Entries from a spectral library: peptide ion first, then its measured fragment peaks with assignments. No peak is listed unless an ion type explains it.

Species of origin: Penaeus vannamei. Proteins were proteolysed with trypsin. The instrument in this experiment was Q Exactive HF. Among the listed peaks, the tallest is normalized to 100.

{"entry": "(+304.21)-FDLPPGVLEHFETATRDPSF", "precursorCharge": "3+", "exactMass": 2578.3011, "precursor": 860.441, "x": [110.071, 680.388, 567.305, 1170.541, 1023.474, 950.467, 894.429, 1030.587, 931.518, 1307.603, 654.302, 452.275, 1272.715, 252.133, 593.329, 705.391, 285.134, 793.385, 350.168, 777.440, 351.204, 267.107, 652.396, 722.345, 257.139, 1436.636, 901.937, 249.098, 843.443, 185.092, 464.287, 1802.894, 1005.472, 1549.726, 424.282, 157.097], "relInt": [100, 70, 67, 36, 34, 25, 22, 19, 17, 17, 14, 14, 14, 11, 11, 11, 10, 10, 9, 9, 9, 8, 7, 7, 7, 6, 6, 6, 6, 6, 5, 5, 5, 5, 5, 5], "label": ["immonium H", "b3", "b2", "y10", "y9", "y17++", "y8", "b7", "b6", "y11", "y11++", "b1", "b9", "internal-PPG", "internal-PPGVLE", "b10++", "internal-HF", "y7", "y3", "b4", "internal-PPGV", "internal-EH", "a3", "y6", "internal-HF-CO", "y12", "y16++", "internal-EH-H2O", "b12++", "internal-PS", "internal-PPGVL", "y16", "y9-H2O", "y13", "a1", "internal-GV"]}
Conf.: confident

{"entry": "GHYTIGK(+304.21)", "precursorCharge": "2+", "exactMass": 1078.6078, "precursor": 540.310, "x": [195.088, 110.072, 451.317, 508.342, 167.093, 358.150, 722.467, 885.540, 621.425, 136.076], "relInt": [100, 41, 35, 29, 24, 22, 14, 14, 13, 13], "label": ["b2", "immonium H", "y1", "y2", "a2", "b3", "y4", "y5", "y3", "immonium Y"]}
Conf.: confident

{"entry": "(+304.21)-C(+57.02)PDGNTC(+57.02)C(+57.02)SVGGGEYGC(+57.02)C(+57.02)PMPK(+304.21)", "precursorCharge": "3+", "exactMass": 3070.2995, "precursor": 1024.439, "x": [548.366, 465.239, 776.460, 133.043, 451.314, 677.318, 1153.542, 936.495, 848.386, 949.433, 389.131, 136.076, 274.686, 201.105, 437.243, 1455.596, 301.113, 187.071, 1316.606, 1338.519, 1109.458, 679.418, 1356.522, 468.748, 321.069, 1616.702, 229.098], "relInt": [100, 56, 40, 14, 12, 11, 10, 9, 9, 8, 7, 7, 6, 6, 6, 6, 5, 5, 5, 5, 5, 5, 4, 4, 4, 3, 3], "label": ["y2", "b1", "y4", "immonium C(cam)", "y1", "b3", "y7", "y5", "b5", "b6", "internal-C(+57.02)PM", "immonium Y", "y2++", "internal-PM-CO", "a1", "b10", "internal-GGGE", "internal-GE", "y8", "b9-H2O", "b7", "y3", "b9", "y5++", "internal-C(+57.02)C(+57.02)", "y12", "internal-PM"]}
Conf.: confident